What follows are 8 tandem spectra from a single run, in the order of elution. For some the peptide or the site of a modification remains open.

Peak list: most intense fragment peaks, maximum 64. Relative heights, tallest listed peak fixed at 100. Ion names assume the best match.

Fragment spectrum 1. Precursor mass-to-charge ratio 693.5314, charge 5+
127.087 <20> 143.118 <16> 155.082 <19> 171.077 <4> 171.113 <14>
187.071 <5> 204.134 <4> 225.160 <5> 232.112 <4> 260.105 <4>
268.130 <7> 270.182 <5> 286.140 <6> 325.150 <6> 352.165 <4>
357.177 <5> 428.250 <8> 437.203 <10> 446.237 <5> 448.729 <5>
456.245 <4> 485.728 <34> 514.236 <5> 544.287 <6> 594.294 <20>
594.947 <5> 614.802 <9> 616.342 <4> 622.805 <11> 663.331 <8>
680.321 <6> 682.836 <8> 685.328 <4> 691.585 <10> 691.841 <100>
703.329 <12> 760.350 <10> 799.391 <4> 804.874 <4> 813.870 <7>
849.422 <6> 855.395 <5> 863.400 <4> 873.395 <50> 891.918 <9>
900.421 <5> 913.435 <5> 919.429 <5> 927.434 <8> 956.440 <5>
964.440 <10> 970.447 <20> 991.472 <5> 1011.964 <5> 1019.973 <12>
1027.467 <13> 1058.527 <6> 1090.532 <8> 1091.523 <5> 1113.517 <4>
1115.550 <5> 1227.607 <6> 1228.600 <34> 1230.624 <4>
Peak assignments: y2 +GK 204.13, y7 703.33, y7 2+ 352.17, y8 +G 760.35, y9 +P(+15.99) 873.40, y9 2+ 437.20, y10 +P 970.45, y10 2+ 485.73, y11 +G 1027.47, y11 2+ 514.24, y15 2+ 691.84, b2 +GL 171.11, b3 +V 270.18, b5 +GE 456.25, y9-H2O 855.40, y15-H2O 2+ 682.84, a2 143.12, a5 428.25, int. GP-CO 127.09, int. GP 155.08, int. P(+15.99)G 171.08, int. GE 187.07, int. P(+15.99)GP 268.13, int. VGE 286.14, int. GPP(+15.99)G 325.15, int. P(+15.99)GSV 357.18
Shortlist:
- GLVGEP(+15.99)GPAGSKGESGNKGEP(+15.99)GSVGAQGPP(+15.99)GPSGEEGK (25%)

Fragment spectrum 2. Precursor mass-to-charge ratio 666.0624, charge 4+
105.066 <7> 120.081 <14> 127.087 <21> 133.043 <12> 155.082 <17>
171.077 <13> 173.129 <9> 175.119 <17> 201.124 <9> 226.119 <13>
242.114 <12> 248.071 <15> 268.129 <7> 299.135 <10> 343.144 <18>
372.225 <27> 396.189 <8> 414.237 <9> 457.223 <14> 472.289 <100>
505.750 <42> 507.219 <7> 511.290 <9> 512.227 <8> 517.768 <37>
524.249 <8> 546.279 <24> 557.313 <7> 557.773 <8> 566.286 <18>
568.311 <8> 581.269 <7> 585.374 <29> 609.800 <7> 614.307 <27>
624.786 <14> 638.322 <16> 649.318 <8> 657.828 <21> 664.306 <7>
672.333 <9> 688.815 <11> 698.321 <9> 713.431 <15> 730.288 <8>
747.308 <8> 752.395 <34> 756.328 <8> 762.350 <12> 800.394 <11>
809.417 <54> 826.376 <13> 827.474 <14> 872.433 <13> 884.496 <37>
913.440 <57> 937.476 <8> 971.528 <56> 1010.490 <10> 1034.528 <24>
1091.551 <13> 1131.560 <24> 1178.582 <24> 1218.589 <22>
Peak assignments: y4 372.23, y7 +DGQ 672.33, y9 +GA 800.39, y10 +P(+15.99) 913.44, y10 2+ 457.22, y11 +P 1010.49, y11 2+ 505.75, b3 +GAP(+15.99) 242.11, b4 +G 299.14, b8 756.33, b14 2+ 624.79, b16 2+ +AG 688.82, b17 2+ +F 762.35, b19 2+ +AG 826.38, y2-NH3 201.12, int. AGP 226.12, int. GPP(+15.99) 268.13, int. P(+15.99)GPAG 396.19, Imm-F 120.08
Shortlist:
- GAP(+15.99)GDRGEAGPP(+15.99)GPAGFAGPP(+15.99)GADGQPGAK (35%)

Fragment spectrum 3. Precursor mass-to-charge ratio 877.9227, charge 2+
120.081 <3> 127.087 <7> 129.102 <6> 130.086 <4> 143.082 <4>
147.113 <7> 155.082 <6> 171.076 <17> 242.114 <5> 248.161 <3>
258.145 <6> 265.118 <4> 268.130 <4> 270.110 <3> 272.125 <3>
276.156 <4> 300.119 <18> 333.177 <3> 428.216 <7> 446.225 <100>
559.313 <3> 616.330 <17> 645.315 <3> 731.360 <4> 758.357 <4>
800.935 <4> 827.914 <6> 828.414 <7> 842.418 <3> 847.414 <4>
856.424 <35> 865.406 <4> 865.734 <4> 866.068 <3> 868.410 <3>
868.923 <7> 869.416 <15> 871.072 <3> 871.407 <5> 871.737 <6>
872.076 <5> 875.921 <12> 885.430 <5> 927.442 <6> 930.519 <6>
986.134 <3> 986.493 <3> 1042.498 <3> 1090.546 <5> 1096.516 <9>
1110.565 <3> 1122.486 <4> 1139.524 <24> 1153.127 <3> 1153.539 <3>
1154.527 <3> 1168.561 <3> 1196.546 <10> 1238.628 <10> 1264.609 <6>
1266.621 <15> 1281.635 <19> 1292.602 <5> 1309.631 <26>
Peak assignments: y1 +K 147.11, y2 +T 248.16, y9 930.52, y10 +C(+57.02) 1090.55, y13 2+ +EEL 731.36, y1-H2O 129.10, y1-NH3 130.09, a2 265.12, precursor-H2O 2+ 868.41, Imm-F 120.08
Shortlist:
- EYEELC(+57.02)PRGPGFATK via the M+1 peak (60%)

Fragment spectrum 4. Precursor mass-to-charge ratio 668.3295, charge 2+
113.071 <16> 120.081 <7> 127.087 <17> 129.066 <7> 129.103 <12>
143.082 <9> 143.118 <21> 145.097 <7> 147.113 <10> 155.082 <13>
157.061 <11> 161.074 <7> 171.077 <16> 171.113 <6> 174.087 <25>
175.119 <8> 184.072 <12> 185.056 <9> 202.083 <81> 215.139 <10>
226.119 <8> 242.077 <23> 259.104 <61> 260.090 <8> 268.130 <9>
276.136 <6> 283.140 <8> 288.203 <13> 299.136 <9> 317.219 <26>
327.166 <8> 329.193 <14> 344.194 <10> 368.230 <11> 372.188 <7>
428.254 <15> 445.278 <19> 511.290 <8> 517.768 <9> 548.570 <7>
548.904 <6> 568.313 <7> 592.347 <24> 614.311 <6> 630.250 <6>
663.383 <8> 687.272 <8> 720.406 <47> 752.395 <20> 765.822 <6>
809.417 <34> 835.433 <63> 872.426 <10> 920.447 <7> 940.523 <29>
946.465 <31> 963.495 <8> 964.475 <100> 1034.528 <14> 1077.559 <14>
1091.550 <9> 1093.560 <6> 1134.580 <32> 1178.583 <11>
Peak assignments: y1 +K 147.11, y3 +GL 317.22, y4 +Q 445.28, y5 +F 592.35, y6 +A 663.38, y7 +G 720.41, y8 +N(+0.98) 835.43, y9 +E 964.48, y10 +I 1077.56, y11 +G 1134.58, b2 +NS 202.08, b3 +G 259.10, b4 +I 372.19, y1-H2O 129.10, y4-NH3 428.25, y9-H2O 946.47, b2-H2O 184.07, b2-NH3 185.06, b3-NH3 242.08, a2 174.09, a4 344.19, int. GA 129.07, int. GI-CO 143.12, int. GI 171.11, int. FQ 276.14, Imm-F 120.08
Shortlist:
- NSGIEN(+0.98)GAFQGLK (99%)
Mass error: -1.6 ppm

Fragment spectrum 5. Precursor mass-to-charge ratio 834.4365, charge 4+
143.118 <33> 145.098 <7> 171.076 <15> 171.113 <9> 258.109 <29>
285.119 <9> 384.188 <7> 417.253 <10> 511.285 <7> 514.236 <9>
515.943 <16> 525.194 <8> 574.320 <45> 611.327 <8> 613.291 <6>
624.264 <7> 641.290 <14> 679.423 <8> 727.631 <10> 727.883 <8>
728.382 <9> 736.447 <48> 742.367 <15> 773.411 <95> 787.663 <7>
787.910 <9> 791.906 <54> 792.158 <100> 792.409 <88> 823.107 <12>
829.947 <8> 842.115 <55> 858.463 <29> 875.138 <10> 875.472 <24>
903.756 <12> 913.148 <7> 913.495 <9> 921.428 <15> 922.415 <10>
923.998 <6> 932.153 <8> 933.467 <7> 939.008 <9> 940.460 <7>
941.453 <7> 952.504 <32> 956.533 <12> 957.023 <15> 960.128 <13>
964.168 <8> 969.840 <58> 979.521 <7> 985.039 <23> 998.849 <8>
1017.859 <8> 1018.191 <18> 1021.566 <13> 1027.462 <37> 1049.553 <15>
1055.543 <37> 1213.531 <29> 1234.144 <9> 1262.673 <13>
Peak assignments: y12 2+ 574.32, y13 +D 1262.67, y16 2+ +P(+15.99)GI 773.41, y16 3+ 515.94, y17 2+ +L 829.95, y18 2+ +G 858.46, y20 2+ +PV 956.53, y21 2+ +G 985.04, y22 2+ +E 1049.55, y26 2+ 1234.14, y26 3+ 823.11, y27 3+ +G 842.12, y28 3+ +V 875.14, y29 3+ +N 913.15, y30 3+ +G 932.15, y31 3+ +P(+15.99) 969.84, y32 3+ +S 998.85, y33 3+ +G 1017.86, y34 3+ +P(+15.99) 1055.54, y34 4+ 791.91, b2 +GL 171.11, a2 143.12, int. P(+15.99)GS 258.11, int. P(+15.99)GN 285.12, int. P(+15.99)GNV 384.19, y34 4+ isotope 792.16, y34 4+ 2nd isotope 792.41, y28 3+ isotope 875.47, y33 3+ isotope 1018.19
Shortlist:
- GLP(+15.99)GSP(+15.99)GNVGPSGKEGPVGLP(+15.99)GIDGRP(+15.99)GPIGPAGPR (25%)

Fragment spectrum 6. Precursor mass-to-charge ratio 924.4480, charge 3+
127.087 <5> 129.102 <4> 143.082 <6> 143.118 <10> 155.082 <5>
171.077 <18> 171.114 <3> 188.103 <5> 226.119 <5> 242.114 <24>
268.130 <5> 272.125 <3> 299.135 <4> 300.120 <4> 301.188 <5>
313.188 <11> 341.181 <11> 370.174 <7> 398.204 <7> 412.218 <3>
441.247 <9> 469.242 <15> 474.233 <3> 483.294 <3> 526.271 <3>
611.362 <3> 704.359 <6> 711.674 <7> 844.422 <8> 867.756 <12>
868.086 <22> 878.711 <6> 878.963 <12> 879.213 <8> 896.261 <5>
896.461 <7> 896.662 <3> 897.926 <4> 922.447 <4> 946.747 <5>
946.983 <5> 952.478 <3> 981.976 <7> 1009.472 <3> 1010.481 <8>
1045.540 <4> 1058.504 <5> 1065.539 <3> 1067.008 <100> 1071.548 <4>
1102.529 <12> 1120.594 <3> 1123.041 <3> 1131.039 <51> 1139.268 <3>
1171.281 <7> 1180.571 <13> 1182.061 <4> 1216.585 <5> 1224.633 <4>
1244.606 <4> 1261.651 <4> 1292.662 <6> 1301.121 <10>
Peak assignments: y9 2+ 398.20, y11 2+ +AA 469.24, y13 +AG 1065.54, y16 2+ +RGE 704.36, y21 2+ 897.93, y23 2+ +PA 981.98, y24 2+ +G 1010.48, y25 2+ +P(+15.99) 1067.01, y26 2+ +A 1102.53, y27 2+ +G 1131.04, y28 2+ +V 1180.57, y30 2+ +GA 1244.61, y31 2+ +P(+15.99) 1301.12, y31 3+ 867.76, b2 +GI 171.11, b4 +P(+15.99)G 341.18, b5 +A 412.22, y25-NH3 2+ 1058.50, a2 143.12, a4 313.19, int. GP-CO 127.09, int. AA 143.08, int. GP 155.08, int. P(+15.99)G 171.08, int. GPA 226.12, int. P(+15.99)GA 242.11, int. P(+15.99)GP 268.13, int. GAP(+15.99)G 299.14, y31 3+ isotope 868.09
Shortlist:
- GIP(+15.99)GAVGAP(+15.99)GPAGASGDRGEAGAAGPSGPAGPR (40%)

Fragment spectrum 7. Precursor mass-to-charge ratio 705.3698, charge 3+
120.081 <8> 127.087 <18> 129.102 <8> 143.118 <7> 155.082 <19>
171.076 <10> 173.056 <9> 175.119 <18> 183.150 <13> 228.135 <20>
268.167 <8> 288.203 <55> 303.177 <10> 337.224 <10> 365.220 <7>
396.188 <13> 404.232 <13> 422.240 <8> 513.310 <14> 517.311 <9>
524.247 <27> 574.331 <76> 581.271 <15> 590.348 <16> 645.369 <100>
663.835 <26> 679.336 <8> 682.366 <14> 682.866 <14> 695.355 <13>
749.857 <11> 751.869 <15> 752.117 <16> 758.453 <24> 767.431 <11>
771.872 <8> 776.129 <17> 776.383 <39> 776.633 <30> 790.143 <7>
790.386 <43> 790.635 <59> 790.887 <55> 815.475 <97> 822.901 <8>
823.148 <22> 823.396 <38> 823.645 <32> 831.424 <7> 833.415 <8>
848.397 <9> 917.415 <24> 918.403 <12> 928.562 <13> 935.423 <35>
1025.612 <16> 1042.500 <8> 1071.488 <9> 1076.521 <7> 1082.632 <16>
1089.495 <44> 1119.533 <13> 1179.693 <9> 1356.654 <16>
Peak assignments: y1 +R 175.12, y3 +GA 303.18, y5 +LT 517.31, y6 +G 574.33, y7 +A 645.37, y8 +I 758.45, y9 +G 815.48, y10 +L 928.56, y11 +P 1025.61, y11 2+ 513.31, y12 +G 1082.63, y13 +P 1179.69, y13 2+ 590.35, y17 2+ 767.43, b2 +GP 155.08, b5 +P(+15.99)GA 396.19, b6 +Q 524.25, b7 +G 581.27, b10 +PP(+15.99)G 848.40, b11 +S 935.42, b13 +PG 1089.50, b16 +PLG 1356.65, b11-H2O 917.42, b11-NH3 918.40, b13-H2O 1071.49, a2 127.09, int. P(+15.99)G 171.08, int. GPL 268.17, int. PGPL 365.22, int. PGPLG 422.24
Shortlist:
- GPP(+15.99)GAQGPP(+15.99)GSPGPLGIAGLTGAR (65%)

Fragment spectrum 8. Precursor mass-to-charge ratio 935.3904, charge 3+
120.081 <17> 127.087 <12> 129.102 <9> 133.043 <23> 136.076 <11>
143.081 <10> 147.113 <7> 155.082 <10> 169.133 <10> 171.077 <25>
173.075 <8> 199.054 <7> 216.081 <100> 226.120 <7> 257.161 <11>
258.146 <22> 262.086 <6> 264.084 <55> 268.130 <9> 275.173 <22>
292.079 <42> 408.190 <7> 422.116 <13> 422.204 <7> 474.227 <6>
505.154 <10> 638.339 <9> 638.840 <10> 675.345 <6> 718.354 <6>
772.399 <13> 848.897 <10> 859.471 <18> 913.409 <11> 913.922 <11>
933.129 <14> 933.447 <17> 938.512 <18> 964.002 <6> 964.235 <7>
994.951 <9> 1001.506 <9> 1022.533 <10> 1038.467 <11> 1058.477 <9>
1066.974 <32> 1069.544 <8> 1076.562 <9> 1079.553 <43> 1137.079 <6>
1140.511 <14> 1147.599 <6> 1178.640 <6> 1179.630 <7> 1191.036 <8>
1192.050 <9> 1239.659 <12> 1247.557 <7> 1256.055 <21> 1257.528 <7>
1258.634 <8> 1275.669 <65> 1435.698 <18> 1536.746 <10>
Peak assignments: y1 +K 147.11, y2 +Q 275.17, y5 +RED 675.35, y7 +AL 859.47, y8 +Y 1022.53, y9 +G 1079.55, y11 +PV 1275.67, y11 2+ 638.34, y12 +C(+57.02) 1435.70, y12 2+ 718.35, y13 +T 1536.75, y14 2+ +C(+57.02) 848.90, y15 2+ +E 913.41, y16 2+ +Y 994.95, y17 2+ +S 1038.47, y18 2+ +G 1066.97, y19 2+ +F 1140.51, y20 2+ +T 1191.04, b3 +C(+57.02)M(+15.99)N 422.12, y1-H2O 129.10, y2-H2O 257.16, y2-NH3 258.15, y11-NH3 1258.63, y18-NH3 2+ 1058.48, b4-H2O 505.15, a1 133.04, int. M(+15.99)N 262.09, Imm-F 120.08, Imm-Y 136.08, y11 2+ isotope 638.84
Shortlist:
- C(+57.02)M(+15.99)NTFGSYEC(+57.02)TC(+57.02)PVGYALREDQK via the M+2 peak (99%)

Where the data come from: The sample derives from Mus musculus. Recorded for this sample: material: extracellular matrix deposited by neonatal dermal fibroblasts; genotype: wild type; extract: decellularized matrix, urea solubilized, deglycosylated, Lys-C/trypsin digest. The digesting enzyme was trypsin. These spectra were measured on LTQ Orbitrap Velos.